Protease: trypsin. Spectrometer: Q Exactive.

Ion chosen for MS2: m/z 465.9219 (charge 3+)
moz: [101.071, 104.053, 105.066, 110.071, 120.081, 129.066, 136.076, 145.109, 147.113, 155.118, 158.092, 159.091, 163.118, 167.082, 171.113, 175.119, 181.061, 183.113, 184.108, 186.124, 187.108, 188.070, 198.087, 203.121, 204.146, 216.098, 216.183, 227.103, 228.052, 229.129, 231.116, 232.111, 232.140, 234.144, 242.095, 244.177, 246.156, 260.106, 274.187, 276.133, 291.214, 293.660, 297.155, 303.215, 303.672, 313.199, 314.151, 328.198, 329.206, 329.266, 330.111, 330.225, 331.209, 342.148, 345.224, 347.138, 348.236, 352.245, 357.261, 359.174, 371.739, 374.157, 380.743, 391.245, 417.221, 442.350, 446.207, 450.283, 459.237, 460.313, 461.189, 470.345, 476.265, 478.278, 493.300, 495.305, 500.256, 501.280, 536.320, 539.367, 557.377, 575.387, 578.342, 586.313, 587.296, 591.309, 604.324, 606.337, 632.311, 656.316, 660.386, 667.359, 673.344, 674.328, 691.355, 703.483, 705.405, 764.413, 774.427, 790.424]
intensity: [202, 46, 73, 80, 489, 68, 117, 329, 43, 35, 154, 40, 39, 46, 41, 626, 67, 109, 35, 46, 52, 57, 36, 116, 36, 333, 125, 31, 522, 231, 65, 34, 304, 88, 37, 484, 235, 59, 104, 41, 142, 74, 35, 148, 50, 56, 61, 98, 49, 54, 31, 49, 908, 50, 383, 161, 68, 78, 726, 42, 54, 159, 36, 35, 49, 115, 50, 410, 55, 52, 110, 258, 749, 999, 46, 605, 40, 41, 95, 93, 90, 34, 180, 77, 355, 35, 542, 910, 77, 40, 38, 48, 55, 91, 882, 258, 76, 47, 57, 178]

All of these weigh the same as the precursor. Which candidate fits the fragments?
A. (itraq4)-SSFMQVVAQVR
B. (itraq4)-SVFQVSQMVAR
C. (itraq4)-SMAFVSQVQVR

Pick B, (itraq4)-SVFQVSQMVAR. Matched ions (b and y): 3 for A, 12 for B and 3 for C.

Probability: 99%
Fragment matches: 101.071: Q immonium, 104.053: M immonium, 120.081: F immonium, 145.109: intact tag, 158.092: y1-NH3, 171.113: int(VA), 175.119: y1, 187.108: int(VS), 198.087: int(SQ-H2O), 203.121: int(MV-CO), 204.146: a1, 216.098: int(SQ), 229.129: y2-NH3, 231.116: int(MV), 232.111: int(QM-CO), 232.140: b1, 246.156: y2, 260.106: int(QM), 276.133: int(FQ), 303.215: a2, 313.199: b2-H2O, 328.198: y3-NH3, 331.209: b2, 345.224: y3, 347.138: int(SQM), 359.174: int(QMV), 446.207: int(VSQM), 450.283: a3, 459.237: y4-NH3, 476.265: y4, 478.278: b3, 578.342: a4, 587.296: y5-NH3, 604.324: y5, 606.337: b4, 673.344: y6-H2O, 674.328: y6-NH3, 691.355: y6, 705.405: b5, 774.427: b6-H2O, 790.424: y7